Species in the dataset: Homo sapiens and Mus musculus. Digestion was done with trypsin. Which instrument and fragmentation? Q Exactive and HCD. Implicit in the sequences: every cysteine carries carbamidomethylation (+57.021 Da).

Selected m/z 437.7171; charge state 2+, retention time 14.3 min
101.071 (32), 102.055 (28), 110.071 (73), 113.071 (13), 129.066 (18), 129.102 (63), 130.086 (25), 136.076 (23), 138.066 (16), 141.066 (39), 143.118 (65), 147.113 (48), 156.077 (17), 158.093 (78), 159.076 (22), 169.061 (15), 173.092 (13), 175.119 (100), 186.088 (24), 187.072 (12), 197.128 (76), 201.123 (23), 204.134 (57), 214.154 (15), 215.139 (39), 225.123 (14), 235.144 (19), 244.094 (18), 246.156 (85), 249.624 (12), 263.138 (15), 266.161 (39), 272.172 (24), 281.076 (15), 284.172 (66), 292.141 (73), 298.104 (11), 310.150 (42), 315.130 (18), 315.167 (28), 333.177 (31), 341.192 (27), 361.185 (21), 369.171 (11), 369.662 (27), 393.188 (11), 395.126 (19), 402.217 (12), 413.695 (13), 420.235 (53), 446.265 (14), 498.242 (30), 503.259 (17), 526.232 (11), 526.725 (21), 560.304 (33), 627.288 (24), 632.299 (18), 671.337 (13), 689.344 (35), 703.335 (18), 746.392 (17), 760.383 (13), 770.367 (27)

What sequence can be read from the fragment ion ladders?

Precursor: m/z 437.7171; charge: 2+; neutral mass: 873.420 Da.

y fragments, read from the C-terminus, starting with one water and one proton (19.018):
y1 147.113: +128.095 = K
y2 204.134: +57.021 = G
y3 333.177: +129.043 = E
y4 446.265: +113.088 = L/I
y5 560.304: +114.039 = N
y6 689.344: +129.040 = E
y7 760.383: +71.039 = A
Gap between the last y ion and the whole peptide (MH+): 114.04 = N

Reading from the N-terminal end, the b series starts at a proton (1.007):
b2 186.088: +185.081 = a gap that fits A + N, or G + Q (order open)
b3 315.130: +129.042 = E

matched_peptide = NAENLEGK; calculated_mass = 873.419 Da. Telling L from I takes more than these masses.

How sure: 99%
Ion assignments: a2 at 158.093, y1-H2O at 129.102, y2 at 204.134, y1 at 147.113, y6 at 689.344, y5 at 560.304, y3 at 333.177, E immonium at 102.055, y3-H2O at 315.167, y1-NH3 at 130.086, b2 at 186.088, b3 at 315.130, b2-NH3 at 169.061, y4 at 446.265, y7 at 760.383, y6-H2O at 671.337, b3-NH3 at 298.104